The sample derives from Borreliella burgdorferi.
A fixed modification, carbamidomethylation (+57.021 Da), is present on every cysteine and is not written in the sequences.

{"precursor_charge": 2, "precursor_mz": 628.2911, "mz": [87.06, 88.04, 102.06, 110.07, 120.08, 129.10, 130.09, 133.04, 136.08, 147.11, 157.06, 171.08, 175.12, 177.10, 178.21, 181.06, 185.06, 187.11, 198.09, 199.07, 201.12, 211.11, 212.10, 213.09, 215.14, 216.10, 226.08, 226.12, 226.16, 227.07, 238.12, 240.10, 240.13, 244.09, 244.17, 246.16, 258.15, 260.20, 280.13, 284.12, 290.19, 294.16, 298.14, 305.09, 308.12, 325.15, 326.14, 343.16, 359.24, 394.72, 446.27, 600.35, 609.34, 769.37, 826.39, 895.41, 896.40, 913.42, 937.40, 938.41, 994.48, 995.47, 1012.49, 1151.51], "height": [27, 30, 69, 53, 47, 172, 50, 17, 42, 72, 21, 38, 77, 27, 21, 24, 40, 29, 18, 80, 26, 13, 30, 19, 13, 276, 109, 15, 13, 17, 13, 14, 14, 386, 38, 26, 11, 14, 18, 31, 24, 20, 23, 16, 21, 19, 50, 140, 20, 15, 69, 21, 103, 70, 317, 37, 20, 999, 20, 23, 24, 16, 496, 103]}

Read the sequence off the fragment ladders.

From precursor m/z 628.2911 and charge 2+, the neutral mass comes to 1254.568 Da.

y ladder, read from the C-terminal end, beginning with water plus a proton (19.018):
y1 175.12: +156.10 = R
y2 246.16: +71.04 = A
y3 359.24: +113.08 = L/I
y4 446.27: +87.03 = S
y5 609.34: +163.07 = Y
y6 769.37: +160.03 = C(+57.02)
y7 826.39: +57.02 = G
y8 913.42: +87.03 = S
y9 1012.49: +99.07 = V
Beyond the last y ion, up to the whole peptide (MH+): 243.08 = a gap that fits D + Q, or E + N, or G + W (order open)

With a proton (1.007) as the starting point, the b ladder from the N-terminus reads:
b2 244.09: +243.08 = a gap that fits D + Q, or E + N, or G + W (order open)
b3 343.16: +99.07 = V

These singly charged ions give only part of the sequence: [243.08]VSGCYSLAR. L stands for leucine or isoleucine, which have the same mass.

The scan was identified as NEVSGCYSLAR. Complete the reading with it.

Gap 243.08 -> NE (243.086)
Its calculated mass is 1254.566 Da, and the precursor gives 1254.568.

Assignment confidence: confident, 99%
Peak labels:
a1	87.06
Imm-E	102.06
Imm-C(cam)	133.04
Imm-Y	136.08
y1	175.12
VS internal	187.11
SL internal	201.12
a2	216.10
b2-H2O	226.08
b2-NH3	227.07
b2	244.09
y2	246.16
SGC internal	305.09
b3-H2O	325.15
b3-NH3	326.14
b3	343.16
y3	359.24
y4	446.27
y5	609.34
y6	769.37
y7	826.39
y8-H2O	895.41
y8-NH3	896.40
y8	913.42
y9-H2O	994.48
y9-NH3	995.47
y9	1012.49